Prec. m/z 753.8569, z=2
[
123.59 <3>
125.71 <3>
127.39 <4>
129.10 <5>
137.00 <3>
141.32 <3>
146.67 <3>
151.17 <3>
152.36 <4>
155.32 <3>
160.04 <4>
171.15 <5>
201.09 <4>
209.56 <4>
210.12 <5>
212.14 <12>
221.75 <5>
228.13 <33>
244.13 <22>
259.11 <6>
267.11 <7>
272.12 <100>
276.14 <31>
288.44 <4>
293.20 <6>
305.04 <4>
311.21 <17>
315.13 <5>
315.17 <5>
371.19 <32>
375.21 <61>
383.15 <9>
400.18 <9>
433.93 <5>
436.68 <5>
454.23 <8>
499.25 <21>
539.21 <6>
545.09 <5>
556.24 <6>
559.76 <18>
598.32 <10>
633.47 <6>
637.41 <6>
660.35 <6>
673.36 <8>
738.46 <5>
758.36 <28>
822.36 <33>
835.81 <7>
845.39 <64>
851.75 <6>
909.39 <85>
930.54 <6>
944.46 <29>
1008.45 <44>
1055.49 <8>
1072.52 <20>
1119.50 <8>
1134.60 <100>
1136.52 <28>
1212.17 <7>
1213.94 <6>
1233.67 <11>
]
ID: DGVVQVSPNMM(+15.99)TGR, uncertain, 45%; else DGVVQVSPNM(+15.99)MTGR, uncertain, 45%
Localization is not certain.
Protein match: Glutamate synthase (THSYN_07090, A0A2K8U5A5); Organism: Candidatus Thiodictyon; Measured neutral mass: 1505.699 Da
Ion assignments under the best match: 244.13 a_3 | 272.12 b_3 | 315.17 QVS internal | 371.19 b_4 | 499.25 b_5 | 559.76 y_10-18^2 | 598.32 b_6 | 758.36 y_7-64 | 822.36 y_7 | 845.39 y_8-64 | 909.39 y_8 | 944.46 y_9-64 | 1008.45 y_9 | 1072.52 y_10-64 | 1136.52 y_10

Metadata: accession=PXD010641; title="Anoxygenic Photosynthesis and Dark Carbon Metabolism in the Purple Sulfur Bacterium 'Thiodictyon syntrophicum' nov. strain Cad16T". The sample analysed here came from Candidatus Thiodictyon syntrophicum str. Cad16. Recorded for this sample: strain: Cad16T; genome: GCA_002813775.1; material: cells from in situ dialysis bag culture; medium: autotrophic Pfennig's medium II; setting: Lake Cadagno chemocline, in situ. Digestion of the proteins employed trypsin. Instrument used: Q Exactive. Fragmentation used: HCD.